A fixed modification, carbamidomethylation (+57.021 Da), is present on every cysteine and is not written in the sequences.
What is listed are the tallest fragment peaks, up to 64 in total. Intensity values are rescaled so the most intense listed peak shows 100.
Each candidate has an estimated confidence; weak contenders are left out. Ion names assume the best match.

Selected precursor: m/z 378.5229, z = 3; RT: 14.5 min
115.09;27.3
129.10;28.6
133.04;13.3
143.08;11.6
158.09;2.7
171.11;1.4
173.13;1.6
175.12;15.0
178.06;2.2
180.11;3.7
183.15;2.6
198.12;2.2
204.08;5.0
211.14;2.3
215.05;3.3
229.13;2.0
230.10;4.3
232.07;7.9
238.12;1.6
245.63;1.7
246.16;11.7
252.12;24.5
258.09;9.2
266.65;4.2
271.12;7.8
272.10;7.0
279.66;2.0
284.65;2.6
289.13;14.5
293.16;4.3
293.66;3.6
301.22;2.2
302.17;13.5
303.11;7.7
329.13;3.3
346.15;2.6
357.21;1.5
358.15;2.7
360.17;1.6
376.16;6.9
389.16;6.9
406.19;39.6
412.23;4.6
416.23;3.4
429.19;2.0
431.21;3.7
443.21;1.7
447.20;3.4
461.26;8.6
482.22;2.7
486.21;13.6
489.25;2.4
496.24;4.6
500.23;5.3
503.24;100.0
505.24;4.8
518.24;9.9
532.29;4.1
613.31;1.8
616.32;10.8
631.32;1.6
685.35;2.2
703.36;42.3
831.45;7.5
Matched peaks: 115.09 -> a(2); 133.04 -> imm(C(cam)); 143.08 -> b(2); 158.09 -> y(1)-NH3; 175.12 -> y(1); 183.15 -> internal LP-CO; 204.08 -> internal AC-CO; 211.14 -> internal LP; 229.13 -> y(2)-NH3; 230.10 -> internal PC-CO; 232.07 -> internal AC; 246.16 -> y(2); 252.12 -> y(4)(2+); 258.09 -> internal PC; 289.13 -> internal CK; 303.11 -> b(3); 329.13 -> internal PCA; 358.15 -> internal CKS-H2O; 360.17 -> internal ACK; 376.16 -> internal CKS; 389.16 -> y(3)-NH3; 406.19 -> y(3); 416.23 -> y(7)(2+); 431.21 -> b(4); 447.20 -> internal ACKS; 486.21 -> y(4)-NH3; 489.25 -> internal CKSL; 496.24 -> y(8)(2+); 500.23 -> b(5)-H2O; 503.24 -> y(4); 518.24 -> b(5); 613.31 -> b(6)-H2O; 616.32 -> y(5); 631.32 -> b(6); 685.35 -> y(6)-H2O; 703.36 -> y(6); 831.45 -> y(7)
Shortlist:
1. AACKSLPCAR, 0.99
PTMs: only the fixed ones; Mass error: -1.1 ppm; Matched intensity: 78%; Measured neutral mass: 1132.547 Da; Order not fixed by the main ion series: none

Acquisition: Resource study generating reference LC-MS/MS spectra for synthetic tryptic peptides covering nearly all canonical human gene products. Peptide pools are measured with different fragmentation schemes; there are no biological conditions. Conditions of this sample: run type: standard. Peptide fragmentation: HCD. No biological sample was used; the peptides were synthesised.